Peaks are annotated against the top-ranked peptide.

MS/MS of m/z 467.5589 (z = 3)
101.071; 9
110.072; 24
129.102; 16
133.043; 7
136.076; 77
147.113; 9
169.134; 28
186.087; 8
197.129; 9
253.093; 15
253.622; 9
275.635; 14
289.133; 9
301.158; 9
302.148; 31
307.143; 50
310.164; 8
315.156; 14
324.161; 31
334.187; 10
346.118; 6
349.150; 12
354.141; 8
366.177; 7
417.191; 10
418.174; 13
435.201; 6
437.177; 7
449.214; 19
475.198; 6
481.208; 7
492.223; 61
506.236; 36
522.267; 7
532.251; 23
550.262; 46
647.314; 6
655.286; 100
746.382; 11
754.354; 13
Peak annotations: 147.113 = y1 +K, 307.143 = y2 +C(cam), 435.201 = y3 +Q, 492.223 = y4 +G, 655.286 = y5 +Y, 754.354 = y6 +V, 197.129 = b2 +PV, 334.187 = b3 +H, 449.214 = b4 +D, 550.262 = b5 +T, 275.635 = b5++, 647.314 = b6 +P, 324.161 = b6++, 746.382 = b7 +V, 129.102 = y1-H2O, 289.133 = y2-H2O, 417.191 = y3-H2O, 418.174 = y3-NH3, 475.198 = y4-NH3, 532.251 = b5-H2O, 315.156 = b6-H2O++, 169.134 = a2, 522.267 = a5, 186.087 = internal GQ, 253.093 = internal HD, 346.118 = internal GQC(cam), 349.150 = internal YGQ, 354.141 = internal HDT, 101.071 = immonium Q, 110.072 = immonium H, 133.043 = immonium C(cam), 136.076 = immonium Y
Potential peptides: {"PVHDTPVYGQC(cam)K": "99%"}
Mods: carbamidomethylation on C11
Calculated monoisotopic mass: 1399.6554 Da
Explained intensity: 86%
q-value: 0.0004
Protein: Fetuin B (LOC115591718, A0A671VS13)
Location: 188-199
Observed mass: 1399.655 Da
Order not shown by the fragments: P1-V2

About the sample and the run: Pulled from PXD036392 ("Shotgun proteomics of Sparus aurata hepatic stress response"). The specimen is from Sparus aurata. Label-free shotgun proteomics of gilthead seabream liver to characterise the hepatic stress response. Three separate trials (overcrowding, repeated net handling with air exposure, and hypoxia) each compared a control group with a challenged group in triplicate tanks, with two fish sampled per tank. Sample details: material: liver; trial: net handling; time: 45 days. Proteolysis was carried out with trypsin. Instrument: Q Exactive.